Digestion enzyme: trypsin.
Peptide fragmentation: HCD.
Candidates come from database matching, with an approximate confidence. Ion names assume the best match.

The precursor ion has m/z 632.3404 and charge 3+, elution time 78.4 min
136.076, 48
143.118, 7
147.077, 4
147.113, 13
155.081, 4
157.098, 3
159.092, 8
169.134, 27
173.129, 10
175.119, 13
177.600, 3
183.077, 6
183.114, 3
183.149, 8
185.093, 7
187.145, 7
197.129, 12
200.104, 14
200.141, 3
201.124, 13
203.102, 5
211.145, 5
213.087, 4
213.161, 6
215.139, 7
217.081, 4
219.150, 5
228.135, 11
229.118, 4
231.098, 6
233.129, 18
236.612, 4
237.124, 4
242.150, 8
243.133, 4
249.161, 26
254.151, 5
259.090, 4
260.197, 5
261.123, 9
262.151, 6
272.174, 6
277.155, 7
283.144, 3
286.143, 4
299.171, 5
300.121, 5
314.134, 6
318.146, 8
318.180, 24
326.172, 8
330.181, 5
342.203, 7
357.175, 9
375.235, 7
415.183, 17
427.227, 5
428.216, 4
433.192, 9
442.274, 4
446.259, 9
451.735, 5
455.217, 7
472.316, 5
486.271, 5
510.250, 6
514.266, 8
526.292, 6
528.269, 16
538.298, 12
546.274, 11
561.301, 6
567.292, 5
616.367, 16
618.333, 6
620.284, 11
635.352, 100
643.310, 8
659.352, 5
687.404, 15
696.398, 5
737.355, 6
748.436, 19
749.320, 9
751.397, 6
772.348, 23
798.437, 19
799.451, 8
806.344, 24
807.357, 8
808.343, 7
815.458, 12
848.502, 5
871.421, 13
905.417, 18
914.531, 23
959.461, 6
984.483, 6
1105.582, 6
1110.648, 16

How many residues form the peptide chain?
Peptide length = 16 residues.

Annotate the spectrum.
175.119: y_1; 262.151: y_2; 375.235: y_3; 538.298: y_4; 635.352: y_5; 318.180: y_5++; 748.436: y_6; 1105.582: y_9; 277.155: b_2; 249.161: a_2; 254.151: GPV internal; 318.146: PYG internal; 326.172: PVE internal; 342.203: EVL internal; 455.217: PVEE internal; 514.266: PYGPV internal; 643.310: PYGPVE internal; 136.076: imm Y

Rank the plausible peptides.
YLPYGPVEEVLPYLSR, probability 0.99
Probable co-eluting peptide: TTETILQPVVQAGLDALK (3+), giving 147.113: y_1; 203.102: b_2; 260.197: y_2; 433.192: b_4; 446.259: y_4; 546.274: b_5; 616.367: y_6; 687.404: y_7; 815.458: y_8; 914.531: y_9; 1110.648: y_11